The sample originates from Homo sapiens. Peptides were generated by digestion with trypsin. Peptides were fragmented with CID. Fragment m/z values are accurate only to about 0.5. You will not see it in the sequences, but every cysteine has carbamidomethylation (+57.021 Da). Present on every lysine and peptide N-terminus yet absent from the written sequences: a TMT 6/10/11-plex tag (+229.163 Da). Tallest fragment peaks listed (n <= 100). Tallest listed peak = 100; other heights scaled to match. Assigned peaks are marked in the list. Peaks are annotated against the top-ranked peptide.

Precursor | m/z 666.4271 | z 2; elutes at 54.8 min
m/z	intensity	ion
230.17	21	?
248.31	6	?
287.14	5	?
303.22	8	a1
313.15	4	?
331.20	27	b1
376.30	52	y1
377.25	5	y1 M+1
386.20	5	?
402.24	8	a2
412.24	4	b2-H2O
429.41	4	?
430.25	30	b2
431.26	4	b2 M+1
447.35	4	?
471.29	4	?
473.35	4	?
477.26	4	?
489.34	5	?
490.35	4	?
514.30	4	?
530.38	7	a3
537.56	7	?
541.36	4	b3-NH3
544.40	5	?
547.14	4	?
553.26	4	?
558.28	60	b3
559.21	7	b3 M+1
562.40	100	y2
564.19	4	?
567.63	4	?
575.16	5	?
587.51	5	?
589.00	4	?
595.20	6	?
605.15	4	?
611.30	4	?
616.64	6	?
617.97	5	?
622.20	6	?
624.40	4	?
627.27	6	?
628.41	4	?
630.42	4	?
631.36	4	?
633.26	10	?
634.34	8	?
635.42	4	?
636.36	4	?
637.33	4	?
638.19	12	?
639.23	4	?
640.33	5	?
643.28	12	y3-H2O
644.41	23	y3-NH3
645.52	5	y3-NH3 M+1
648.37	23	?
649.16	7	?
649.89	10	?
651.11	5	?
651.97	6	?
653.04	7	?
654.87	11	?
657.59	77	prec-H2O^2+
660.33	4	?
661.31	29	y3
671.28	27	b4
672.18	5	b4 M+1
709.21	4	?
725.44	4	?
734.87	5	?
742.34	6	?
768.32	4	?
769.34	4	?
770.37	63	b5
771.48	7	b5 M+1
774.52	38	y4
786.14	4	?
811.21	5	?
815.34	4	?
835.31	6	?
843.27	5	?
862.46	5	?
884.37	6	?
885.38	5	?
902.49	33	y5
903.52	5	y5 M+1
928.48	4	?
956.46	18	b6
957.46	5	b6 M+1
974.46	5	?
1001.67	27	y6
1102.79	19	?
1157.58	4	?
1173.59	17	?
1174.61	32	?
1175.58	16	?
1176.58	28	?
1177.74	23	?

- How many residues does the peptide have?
  7 residues long.

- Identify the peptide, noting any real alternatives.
  TVQLVWK
How sure: high
Also possible: none

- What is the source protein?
  Interleukin-6 receptor subunit beta (IL6ST, P40189), residues 346 to 352.

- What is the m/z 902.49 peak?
  You are looking at y5 at m/z 902.49, which corresponds to the last 5 residues (QLVWK), charge 1+.

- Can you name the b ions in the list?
  b1, b2, b3, b4, b5 and b6.

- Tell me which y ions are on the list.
  y1, y2, y3, y4, y5 and y6.